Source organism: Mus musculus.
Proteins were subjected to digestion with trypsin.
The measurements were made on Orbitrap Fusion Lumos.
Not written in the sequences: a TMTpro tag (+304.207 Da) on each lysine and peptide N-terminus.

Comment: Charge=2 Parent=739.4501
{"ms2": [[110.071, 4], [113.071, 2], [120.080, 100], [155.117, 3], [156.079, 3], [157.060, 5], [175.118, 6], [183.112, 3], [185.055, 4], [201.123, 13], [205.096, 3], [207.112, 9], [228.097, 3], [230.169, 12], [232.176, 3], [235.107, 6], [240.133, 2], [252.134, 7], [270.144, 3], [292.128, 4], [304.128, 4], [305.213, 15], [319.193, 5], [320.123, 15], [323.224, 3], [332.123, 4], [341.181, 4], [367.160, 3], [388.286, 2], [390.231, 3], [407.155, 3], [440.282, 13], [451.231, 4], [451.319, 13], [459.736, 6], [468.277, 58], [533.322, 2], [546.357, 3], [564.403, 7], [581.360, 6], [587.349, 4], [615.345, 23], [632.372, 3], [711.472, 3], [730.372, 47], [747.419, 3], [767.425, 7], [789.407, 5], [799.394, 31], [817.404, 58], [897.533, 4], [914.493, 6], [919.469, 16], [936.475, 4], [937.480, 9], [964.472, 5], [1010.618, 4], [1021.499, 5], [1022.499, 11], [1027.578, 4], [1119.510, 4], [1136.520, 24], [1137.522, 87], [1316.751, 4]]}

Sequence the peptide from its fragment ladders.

Precursor (2+) at m/z 739.4501: neutral mass 1476.886 Da.

Here is the y series, read from the C-terminus and starting from water plus a proton (19.018):
y1 451.319: +432.301 = K(+304.21)
y2 564.403: +113.084 = L/I
y3 711.472: +147.069 = F
y(n) 897.533: +186.061 = perhaps W, or A + D, or E + G (order unknown)
y(n) 1010.618: +113.085 = L/I
Beyond the last y ion, up to the whole peptide (MH+): 467.27 = Y with the terminal +304.21

b-ion series, N-terminus onward, starting at 1.007 (a proton):
b1 468.277: +467.270 = Y with the terminal +304.21
b2 581.360: +113.083 = L/I
b(n) 767.425: +186.065 = perhaps W, or A + D, or E + G (order unknown)
b(n) 914.493: +147.068 = F
b(n) 1027.578: +113.085 = L/I
End of the b ladder to MH+ - H2O: 432.30 = K(+304.21)

These steps get as far as YL[gap 186.065]FLK, leaving the gaps open. Leu and Ile weigh the same, so both are written L.

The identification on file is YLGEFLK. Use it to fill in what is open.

The gap of 186.065 is GE, calculated 186.064.
Total: 1476.884 Da calculated, 1476.886 Da from the precursor.

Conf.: 90%
Ions assigned: 451.319 (y1), 564.403 (y2), 711.472 (y3), 897.533 (y5), 1010.618 (y6), 468.277 (b1), 581.360 (b2), 767.425 (b4), 914.493 (b5), 1027.578 (b6), 440.282 (a1), 120.080 (immonium F), 305.213 (intact tag)